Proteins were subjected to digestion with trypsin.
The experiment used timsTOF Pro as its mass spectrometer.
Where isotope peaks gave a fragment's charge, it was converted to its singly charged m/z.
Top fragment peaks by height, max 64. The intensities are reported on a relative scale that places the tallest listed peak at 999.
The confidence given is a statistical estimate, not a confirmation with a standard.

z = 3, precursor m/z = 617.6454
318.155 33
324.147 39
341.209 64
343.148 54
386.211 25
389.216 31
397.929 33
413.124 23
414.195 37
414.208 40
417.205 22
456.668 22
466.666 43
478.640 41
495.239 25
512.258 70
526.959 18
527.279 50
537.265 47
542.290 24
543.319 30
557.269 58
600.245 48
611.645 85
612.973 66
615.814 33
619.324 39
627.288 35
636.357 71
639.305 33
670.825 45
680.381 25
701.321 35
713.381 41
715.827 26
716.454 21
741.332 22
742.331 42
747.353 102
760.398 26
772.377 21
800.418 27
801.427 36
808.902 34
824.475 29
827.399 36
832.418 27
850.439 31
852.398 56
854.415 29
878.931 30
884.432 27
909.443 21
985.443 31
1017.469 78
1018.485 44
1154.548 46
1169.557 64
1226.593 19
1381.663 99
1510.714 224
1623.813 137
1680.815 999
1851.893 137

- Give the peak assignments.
  512.258: y(4)+; 627.288: y(5)+; 741.332: y(6)+; 854.415: y(7)+; 1017.469: y(8)+; 1154.548: y(9)+; 1381.663: y(11)+; 1510.714: y(12)+; 1623.813: y(13)+; 1680.815: y(14)+; 324.147: y(2)-H2O+; 747.353: y(12)-NH3++; 611.645: prec-H2O+++

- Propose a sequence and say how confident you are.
  GIGIENIHYLNDGLWH (very strong, 99%)